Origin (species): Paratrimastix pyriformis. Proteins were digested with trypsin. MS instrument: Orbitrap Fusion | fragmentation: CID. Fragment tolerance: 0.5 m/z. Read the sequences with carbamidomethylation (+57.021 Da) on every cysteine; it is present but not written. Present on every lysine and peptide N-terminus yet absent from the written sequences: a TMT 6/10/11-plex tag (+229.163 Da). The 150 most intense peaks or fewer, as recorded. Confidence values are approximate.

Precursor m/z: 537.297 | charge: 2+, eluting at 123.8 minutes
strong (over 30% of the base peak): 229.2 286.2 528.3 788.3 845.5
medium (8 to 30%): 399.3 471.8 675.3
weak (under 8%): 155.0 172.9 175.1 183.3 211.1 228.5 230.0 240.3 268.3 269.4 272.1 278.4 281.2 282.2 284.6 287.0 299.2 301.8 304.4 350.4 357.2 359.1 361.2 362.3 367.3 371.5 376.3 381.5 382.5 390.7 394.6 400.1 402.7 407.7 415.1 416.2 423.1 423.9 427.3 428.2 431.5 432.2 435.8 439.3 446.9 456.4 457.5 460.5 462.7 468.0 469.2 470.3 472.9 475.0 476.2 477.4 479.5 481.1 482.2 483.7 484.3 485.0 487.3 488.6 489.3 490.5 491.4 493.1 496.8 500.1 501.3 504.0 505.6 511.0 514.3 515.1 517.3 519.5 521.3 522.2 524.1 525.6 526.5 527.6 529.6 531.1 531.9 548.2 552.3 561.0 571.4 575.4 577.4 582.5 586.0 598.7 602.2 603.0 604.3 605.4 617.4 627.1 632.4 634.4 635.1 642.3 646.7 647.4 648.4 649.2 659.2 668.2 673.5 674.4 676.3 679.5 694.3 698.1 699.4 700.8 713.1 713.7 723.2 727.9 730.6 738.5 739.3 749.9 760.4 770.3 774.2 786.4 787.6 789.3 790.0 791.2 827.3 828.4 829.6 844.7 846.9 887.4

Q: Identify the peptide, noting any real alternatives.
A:
* MAGDALGPL (confidence 99%)

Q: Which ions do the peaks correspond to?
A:
  229.2 y2
  268.3 y3-H2O
  286.2 y3
  399.3 y4
  400.1 y4 M+1
  470.3 y5
  528.3 parent-H2O(2+)
  604.3 b4
  605.4 b4 M+1
  675.3 b5
  676.3 b5 M+1
  788.3 b6
  789.3 b6 M+1
  845.5 b7